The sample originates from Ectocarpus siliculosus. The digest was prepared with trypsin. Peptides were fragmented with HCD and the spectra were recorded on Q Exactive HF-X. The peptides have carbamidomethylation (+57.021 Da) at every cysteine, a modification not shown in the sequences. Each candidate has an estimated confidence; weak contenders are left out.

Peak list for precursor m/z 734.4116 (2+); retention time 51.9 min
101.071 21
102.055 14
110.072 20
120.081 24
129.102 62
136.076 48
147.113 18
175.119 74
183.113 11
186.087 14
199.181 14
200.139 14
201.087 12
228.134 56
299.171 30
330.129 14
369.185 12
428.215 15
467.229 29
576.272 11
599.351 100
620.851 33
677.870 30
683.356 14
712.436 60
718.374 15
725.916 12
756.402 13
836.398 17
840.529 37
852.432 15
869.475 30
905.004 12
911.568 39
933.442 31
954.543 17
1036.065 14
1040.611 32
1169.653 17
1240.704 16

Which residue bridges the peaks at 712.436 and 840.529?
The two peaks differ by 128.093; this matches lysine (K), residue mass 128.095.

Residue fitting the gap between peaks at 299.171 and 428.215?
Delta = 129.044; match: glutamate (E) (residue mass 129.043).

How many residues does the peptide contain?
13 residues in total.

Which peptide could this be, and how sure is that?
LNAEEAKLPVLDR (very high)

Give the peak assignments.
102.06: immonium E
175.12: y1
186.09: NA internal
200.14: a2
201.09: AE internal
228.13: b2
299.17: b3
330.13: AEE internal
428.22: b4
599.35: y5
620.85: y11^2
677.87: y12^2
712.44: y6
840.53: y7
869.48: b8
911.57: y8
1040.61: y9
1169.65: y10

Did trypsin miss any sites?
The chain stayed uncut after K7, which makes 1.

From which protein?
Sarcosine-dimethylglycine methyltransferase (Esi_0700_0001, D7G5Z7), residues 53 to 65; number of other genes with the same peptide: 1.